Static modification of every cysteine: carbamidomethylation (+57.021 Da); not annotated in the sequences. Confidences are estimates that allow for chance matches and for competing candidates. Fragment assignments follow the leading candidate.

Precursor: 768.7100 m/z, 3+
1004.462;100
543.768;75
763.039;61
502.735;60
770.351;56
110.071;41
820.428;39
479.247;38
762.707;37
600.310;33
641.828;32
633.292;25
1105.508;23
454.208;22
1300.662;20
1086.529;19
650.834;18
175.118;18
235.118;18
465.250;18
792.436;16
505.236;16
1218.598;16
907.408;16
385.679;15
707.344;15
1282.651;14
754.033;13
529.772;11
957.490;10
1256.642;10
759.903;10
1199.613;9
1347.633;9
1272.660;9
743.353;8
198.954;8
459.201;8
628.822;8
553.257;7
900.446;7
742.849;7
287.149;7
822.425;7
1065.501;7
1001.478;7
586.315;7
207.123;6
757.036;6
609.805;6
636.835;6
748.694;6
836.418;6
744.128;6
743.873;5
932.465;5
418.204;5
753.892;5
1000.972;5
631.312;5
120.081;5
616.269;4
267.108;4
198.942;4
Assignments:
y1 +R	175.118
y4 +GGE	418.204
y5 +S	505.236
y6 +Q	633.292
y7 +H	770.351
y7^2	385.679
y8 +H	907.408
y8^2	454.208
y9 +P	1004.462
y9^2	502.735
y10 +T	1105.508
y10^2	553.257
y11 +L	1218.598
y11^2	609.805
y12 +E	1347.633
y13^2 +H	742.849
b6	707.344
b7 +L	820.428
b8 +H	957.490
b8^2	479.247
b9 +E	1086.529
b9^2	543.768
b10 +L	1199.613
b10^2	600.310
b11 +T	1300.662
b11^2	650.834
b14^2 +PHH	836.418
b15^2 +Q	900.446
b19^2	1065.501
y6-NH3	616.269
b2-NH3	287.149
b11-H2O	1282.651
b11-H2O^2	641.828
a7	792.436
a11	1272.660
p-H2O^3	762.707
p-NH3^3	763.039
int(PH-CO)	207.123
int(PH)	235.118
int(HE)	267.108
imm H	110.071
imm F	120.081
y13^2 isotope	743.353
Shortlist:
1. FRSSTQLHELTPHHQSGGER [confident]
Chemical formula: C97H150N34O32; Theoretical neutral mass: 2303.1155 Da; Error: -3.2 ppm; Backbone bonds with an ion: 12 of 19; Protein: Structural maintenance of chromosomes protein 5 (SMC5, Q8IY18); Residues: 977-996; Protein's organism: Homo sapiens; Observed mass: 2303.108 Da

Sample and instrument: The sample was obtained from Homo sapiens. The sample: strain: HEK293; material: cells; extract: total proteome; method: SILAC labelling; fraction: 08. For digestion, trypsin was used. Spectra were acquired by HCD fragmentation.